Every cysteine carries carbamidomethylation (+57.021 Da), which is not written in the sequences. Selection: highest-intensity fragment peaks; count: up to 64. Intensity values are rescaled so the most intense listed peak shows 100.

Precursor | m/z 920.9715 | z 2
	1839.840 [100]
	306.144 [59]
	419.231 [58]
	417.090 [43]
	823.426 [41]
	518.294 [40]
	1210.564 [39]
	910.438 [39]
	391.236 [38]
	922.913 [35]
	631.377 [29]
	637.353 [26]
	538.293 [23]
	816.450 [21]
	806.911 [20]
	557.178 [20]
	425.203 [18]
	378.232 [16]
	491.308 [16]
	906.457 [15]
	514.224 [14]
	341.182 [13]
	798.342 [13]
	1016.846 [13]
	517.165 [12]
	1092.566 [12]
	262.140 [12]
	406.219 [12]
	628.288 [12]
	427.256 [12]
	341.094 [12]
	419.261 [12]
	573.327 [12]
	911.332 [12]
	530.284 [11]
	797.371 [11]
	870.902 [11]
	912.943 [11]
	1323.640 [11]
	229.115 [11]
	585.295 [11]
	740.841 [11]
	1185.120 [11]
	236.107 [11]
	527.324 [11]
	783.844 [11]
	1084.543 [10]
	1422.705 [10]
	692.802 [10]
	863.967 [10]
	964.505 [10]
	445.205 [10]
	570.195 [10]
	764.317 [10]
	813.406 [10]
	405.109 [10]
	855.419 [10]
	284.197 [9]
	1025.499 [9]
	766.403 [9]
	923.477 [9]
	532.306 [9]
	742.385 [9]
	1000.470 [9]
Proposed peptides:
* YAAIVIDANSGEVLYDK 99%
PTMs: none
Formula: C83H129N19O28
Theoretical neutral mass: 1839.9254 Da
Error: +1.6 ppm
Share of listed intensity explained: 39%
Source protein: D-alanyl-D-alanine serine-type carboxypeptidase CrbA (crbA, A0A0H3C8K5)
Organism: Caulobacter vibrioides
Precursor neutral mass: 1839.928 Da
Residues the ladder does not order: Y1-A3, D7-N9, D16-K17
Peak identities:
262.140  y2
284.197  internal AIV
306.144  b3
391.236  a4
419.231  b4
425.203  y3
518.294  b5
538.293  y4
631.377  b6
637.353  y5
766.403  y6
823.426  y7
910.438  y8
1210.564  y11
1323.640  y12
1422.705  y13

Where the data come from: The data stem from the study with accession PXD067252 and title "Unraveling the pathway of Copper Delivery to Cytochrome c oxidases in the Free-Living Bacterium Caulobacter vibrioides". Sample from Caulobacter vibrioides NA1000. Sample details: strain: NA1000; material: whole cells. Proteins were subjected to digestion with trypsin. Analysis was carried out on timsTOF Pro.